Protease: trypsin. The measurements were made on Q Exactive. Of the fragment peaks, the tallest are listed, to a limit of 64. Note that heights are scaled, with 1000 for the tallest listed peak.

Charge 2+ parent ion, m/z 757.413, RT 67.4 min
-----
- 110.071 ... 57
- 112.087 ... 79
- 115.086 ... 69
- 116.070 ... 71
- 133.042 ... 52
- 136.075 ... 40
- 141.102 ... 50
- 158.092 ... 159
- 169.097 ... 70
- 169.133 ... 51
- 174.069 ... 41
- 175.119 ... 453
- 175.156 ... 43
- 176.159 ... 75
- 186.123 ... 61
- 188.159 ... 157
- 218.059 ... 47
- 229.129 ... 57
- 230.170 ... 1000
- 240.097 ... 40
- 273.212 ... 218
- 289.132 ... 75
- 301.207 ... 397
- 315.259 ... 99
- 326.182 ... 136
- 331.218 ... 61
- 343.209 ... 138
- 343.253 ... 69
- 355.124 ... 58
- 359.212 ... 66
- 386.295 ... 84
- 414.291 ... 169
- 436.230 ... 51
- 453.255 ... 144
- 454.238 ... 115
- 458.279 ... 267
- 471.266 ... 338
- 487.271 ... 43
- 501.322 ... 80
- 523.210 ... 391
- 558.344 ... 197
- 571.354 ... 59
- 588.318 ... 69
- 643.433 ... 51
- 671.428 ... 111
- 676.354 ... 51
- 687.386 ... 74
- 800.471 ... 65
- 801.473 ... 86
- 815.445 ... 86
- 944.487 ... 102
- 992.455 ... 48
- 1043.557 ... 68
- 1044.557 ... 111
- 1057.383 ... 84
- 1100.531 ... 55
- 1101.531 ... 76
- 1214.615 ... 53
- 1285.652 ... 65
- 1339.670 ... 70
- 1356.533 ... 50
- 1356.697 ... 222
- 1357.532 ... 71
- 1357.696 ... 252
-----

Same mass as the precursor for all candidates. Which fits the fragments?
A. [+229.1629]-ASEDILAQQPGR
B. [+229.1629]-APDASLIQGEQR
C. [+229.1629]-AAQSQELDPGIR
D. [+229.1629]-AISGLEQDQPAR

Option D.

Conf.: confident, 99%
Fragment ions: 112.087 imm R-NH3; 158.092 y1-NH3; 175.119 y1; 229.129 y2-NH3; 230.170 intact tag; 273.212 a1; 301.207 b1; 326.182 y3-NH3; 343.209 y3; 386.295 a2; 414.291 b2; 453.255 y4-H2O; 454.238 y4-NH3; 471.266 y4; 501.322 b3; 558.344 b4; 643.433 a5; 671.428 b5; 800.471 b6; 1043.557 b8; 1100.531 y10